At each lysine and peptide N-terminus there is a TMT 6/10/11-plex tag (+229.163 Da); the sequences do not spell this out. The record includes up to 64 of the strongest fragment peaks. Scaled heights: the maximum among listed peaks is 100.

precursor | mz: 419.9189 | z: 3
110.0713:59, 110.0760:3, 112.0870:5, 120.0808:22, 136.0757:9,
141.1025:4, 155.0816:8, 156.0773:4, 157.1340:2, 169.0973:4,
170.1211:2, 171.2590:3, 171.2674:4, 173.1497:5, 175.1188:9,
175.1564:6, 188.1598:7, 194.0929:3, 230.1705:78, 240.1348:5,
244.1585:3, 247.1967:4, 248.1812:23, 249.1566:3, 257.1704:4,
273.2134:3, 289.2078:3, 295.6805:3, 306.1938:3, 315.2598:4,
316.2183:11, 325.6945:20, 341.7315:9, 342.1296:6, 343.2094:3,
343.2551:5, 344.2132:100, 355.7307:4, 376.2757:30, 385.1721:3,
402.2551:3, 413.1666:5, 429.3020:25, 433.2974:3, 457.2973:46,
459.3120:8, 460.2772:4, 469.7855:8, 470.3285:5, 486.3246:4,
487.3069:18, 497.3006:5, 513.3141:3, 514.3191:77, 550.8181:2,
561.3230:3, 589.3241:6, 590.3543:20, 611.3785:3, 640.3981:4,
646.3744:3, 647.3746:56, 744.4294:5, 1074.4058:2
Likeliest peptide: NLGPGMT[Dehydrated]K, 90%
Formula: C50[13C]8H98N12[15N]2O14S; Error: +2.5 ppm; Bonds covered: 7 of 7; Protein's organism: Homo sapiens; Order not fixed by the main ion series: none
Fragment annotation:
mz,ion
344.2132,b1
230.1705,intact tag
514.3191,b3
647.3746,y4
457.2973,b2
376.2757,y1
429.3020,a2
590.3543,y3
316.2183,a1
459.3120,y2
155.0816,int. GP
744.4294,y5
486.3246,a3
295.6805,y3++

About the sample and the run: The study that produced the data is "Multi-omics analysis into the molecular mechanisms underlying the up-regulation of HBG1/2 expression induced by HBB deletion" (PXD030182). Source organism: Homo sapiens. The sample: strain: HUDEP2; material: cells; mixed conditions: wild type and HBB knockout. The peptides result from digestion with trypsin. Measured on LTQ Orbitrap (HCD).